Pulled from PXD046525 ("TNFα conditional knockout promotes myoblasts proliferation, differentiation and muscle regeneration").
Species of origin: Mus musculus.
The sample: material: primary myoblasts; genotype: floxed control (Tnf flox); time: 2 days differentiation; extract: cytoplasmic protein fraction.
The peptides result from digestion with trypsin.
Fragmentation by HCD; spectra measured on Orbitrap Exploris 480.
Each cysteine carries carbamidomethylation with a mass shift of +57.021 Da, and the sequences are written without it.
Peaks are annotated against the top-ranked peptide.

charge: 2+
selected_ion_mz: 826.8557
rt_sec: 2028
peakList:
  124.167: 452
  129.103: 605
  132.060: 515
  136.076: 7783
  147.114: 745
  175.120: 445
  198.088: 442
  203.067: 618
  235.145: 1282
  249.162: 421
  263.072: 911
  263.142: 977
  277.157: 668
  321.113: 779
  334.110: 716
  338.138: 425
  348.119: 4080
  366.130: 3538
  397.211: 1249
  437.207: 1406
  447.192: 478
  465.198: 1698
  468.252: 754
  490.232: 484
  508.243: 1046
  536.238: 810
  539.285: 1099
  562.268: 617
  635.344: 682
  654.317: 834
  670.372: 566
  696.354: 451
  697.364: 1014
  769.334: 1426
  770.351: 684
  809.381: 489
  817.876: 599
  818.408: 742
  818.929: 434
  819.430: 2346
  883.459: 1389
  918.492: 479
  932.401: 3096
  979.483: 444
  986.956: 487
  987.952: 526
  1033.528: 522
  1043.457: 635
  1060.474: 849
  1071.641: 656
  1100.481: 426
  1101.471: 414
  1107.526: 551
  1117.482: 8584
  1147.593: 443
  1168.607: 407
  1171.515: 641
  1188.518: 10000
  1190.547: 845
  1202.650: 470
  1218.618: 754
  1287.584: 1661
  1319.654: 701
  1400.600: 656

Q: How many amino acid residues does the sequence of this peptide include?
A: It has 15 residues.

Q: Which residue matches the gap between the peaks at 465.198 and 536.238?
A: A gap of 71.040 fits alanine (A), residue mass 71.037.

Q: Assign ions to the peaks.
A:
m/z 1188.518: y11
m/z 1117.482: y10
m/z 136.076: Imm-Y
m/z 348.119: b3-H2O
m/z 366.130: b3
m/z 932.401: y8
m/z 465.198: b4
m/z 1287.584: y12
m/z 769.334: y7
m/z 437.207: a4
m/z 235.145: int YV-CO
m/z 397.211: y3
m/z 539.285: y5
m/z 508.243: a5
m/z 263.142: int YV
m/z 1060.474: y9
m/z 654.317: y6
m/z 536.238: b5
m/z 468.252: y4
m/z 147.114: y1
m/z 203.067: b2
m/z 129.103: y1-H2O
m/z 447.192: b4-H2O
m/z 338.138: a3

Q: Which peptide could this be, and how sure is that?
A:
* N[Deamidated]SYVAGQYDDAASYK [very high]

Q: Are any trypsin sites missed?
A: Missed sites: 0.

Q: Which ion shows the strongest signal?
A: The ion y11 accounts for m/z 1188.518: the last 11 residues (AGQYDDAASYK), charge 1+.